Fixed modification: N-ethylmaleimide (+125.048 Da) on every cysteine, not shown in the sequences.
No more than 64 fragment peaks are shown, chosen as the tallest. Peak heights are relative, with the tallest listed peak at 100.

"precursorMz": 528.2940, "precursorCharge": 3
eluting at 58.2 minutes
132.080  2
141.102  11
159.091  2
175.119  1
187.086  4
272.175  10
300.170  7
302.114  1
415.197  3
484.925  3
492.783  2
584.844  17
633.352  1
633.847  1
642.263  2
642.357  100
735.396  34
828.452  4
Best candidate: LWDLARPTSSPALR (prob. 0.90)
Modifications: none
Error: -1.6 ppm
Share of listed intensity explained: 89%
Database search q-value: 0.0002
Order not fixed by the main ion series: L4-A5, P7-L13
Ions assigned: immonium W 159.09; y(1) 175.12; a(2) 272.18; b(2) 300.17; int WD 302.11; b(3) 415.20; y(9)^2 492.78; y(11)^2 584.84; y(12)-18^2 633.35; y(12)-17^2 633.85; y(12)^2 642.36; y(13)^2 735.40; y(8) 828.45

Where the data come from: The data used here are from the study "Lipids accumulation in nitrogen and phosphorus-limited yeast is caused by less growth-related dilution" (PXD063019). Organisms in this study: Yarrowia lipolytica and Rhodotorula toruloides. Conditions of this sample: strain: IFO0880; material: cells; method: label-free data-dependent acquisition, Orbitrap Fusion Lumos. Protease: trypsin. Precursor fragmentation: HCD.